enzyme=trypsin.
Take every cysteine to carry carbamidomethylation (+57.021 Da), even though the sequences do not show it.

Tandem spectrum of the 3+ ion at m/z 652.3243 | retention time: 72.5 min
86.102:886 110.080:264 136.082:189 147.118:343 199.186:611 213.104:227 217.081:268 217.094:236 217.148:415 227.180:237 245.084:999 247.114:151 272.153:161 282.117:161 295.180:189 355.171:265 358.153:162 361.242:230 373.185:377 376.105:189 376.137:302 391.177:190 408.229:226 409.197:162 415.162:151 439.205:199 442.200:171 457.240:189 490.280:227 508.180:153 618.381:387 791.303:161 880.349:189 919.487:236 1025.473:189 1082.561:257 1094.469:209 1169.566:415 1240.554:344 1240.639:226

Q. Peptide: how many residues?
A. Residue count: 17.

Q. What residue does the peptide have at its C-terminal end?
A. Residue: lysine (K).

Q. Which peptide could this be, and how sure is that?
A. LIDEMIASGYEDKETLK
Conf.: almost certain

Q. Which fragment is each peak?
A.
ion	m/z
a2	199.186
y10	1169.566
y5	618.381
y1	147.118
y9	1082.561
b2	227.180
y3	361.242
y4	490.280
y11	1240.639

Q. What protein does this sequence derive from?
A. Aconitate hydratase B (acnB, P56418, Helicobacter pylori), residues 617 to 633.